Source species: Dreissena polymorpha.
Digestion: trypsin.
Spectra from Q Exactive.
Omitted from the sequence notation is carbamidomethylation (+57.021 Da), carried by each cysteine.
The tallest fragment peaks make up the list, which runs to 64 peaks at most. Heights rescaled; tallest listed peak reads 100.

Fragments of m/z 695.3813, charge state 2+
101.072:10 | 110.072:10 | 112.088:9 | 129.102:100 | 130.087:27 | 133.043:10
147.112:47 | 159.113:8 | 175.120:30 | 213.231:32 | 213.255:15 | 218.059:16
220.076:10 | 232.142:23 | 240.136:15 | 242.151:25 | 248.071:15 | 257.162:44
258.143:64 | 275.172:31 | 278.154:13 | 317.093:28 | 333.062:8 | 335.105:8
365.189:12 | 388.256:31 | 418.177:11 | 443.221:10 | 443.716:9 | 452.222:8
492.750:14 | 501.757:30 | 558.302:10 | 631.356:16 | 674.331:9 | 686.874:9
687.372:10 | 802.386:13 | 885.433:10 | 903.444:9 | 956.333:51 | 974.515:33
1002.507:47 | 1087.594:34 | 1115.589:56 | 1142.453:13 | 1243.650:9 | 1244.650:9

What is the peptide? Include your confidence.
1. KREEMQTVLQK, 99%

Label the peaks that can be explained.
{"y1-H2O": 129.102, "y2-NH3": 258.143, "b9": 1115.589, "b8": 1002.507, "y1": 147.112, "y2-H2O": 257.162, "a9": 1087.594, "a8": 974.515, "y2": 275.172, "y3": 388.256, "b8²⁺": 501.757, "y1-NH3": 130.087, "int LQ": 242.151, "b8-H2O²⁺": 492.750, "b6": 802.386, "b7-H2O²⁺": 443.221, "p-NH3²⁺+i": 687.372, "b9²⁺": 558.302, "b7-H2O": 885.433, "immonium Q": 101.072, "p-NH3²⁺": 686.874, "b7": 903.444, "b10+i": 1244.650, "b10": 1243.650, "immonium R-NH3": 112.088, "b5": 674.331, "b7²⁺": 452.222}

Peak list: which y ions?
y1, y2 and y3.

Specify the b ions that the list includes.
b5, b6, b7, b8, b9 and b10.

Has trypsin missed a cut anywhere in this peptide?
2 missed, following K1 and R2.